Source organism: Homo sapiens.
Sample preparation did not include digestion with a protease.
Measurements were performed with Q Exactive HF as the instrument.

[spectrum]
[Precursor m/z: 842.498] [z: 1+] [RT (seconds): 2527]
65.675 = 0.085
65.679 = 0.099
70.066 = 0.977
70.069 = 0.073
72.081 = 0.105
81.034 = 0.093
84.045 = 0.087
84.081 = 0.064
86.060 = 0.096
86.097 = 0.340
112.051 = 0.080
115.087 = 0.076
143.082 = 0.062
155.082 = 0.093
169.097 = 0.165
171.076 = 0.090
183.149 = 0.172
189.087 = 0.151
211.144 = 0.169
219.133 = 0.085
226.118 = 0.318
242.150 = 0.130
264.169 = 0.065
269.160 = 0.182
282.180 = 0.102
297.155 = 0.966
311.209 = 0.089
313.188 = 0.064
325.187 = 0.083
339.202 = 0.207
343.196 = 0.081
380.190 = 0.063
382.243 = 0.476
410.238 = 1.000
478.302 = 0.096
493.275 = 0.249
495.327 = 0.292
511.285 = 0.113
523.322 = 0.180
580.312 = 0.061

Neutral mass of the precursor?
841.491 Da. Working: subtract the proton mass 1.00728 from the m/z, then multiply by 1.

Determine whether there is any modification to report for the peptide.
No.

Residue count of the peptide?
Residues: 9.

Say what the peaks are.
y2 +SI = 219.133, b2 +LP = 211.144, b3 +A = 282.180, b4 +G = 339.202, b5 +A = 410.238, b6 +L = 523.322, a2 = 183.149, a4 = 311.209, a5 = 382.243, a6 = 495.327, internal-PA = 169.097, internal-TS-H2O = 171.076, internal-TS = 189.087, internal-PAG = 226.118, internal-GAL = 242.150, internal-PAGA = 297.155, internal-AGAL = 313.188, internal-GALT = 343.196, internal-PAGALT = 511.285, immonium P = 70.066, immonium L/I = 86.097

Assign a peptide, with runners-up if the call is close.
#1 LPAGALTSI (prob. 99%)

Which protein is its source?
Patatin-like phospholipase domain-containing protein 7 (PNPLA7, Q6ZV29), residues 670 to 678.

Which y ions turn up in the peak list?
y2.

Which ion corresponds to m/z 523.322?
Ion b6 is the peak at m/z 523.322: the first 6 residues (LPAGAL), charge 1+.

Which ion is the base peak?
Assignment for m/z 410.238: b5, i.e. the first 5 residues (LPAGA), charge 1+.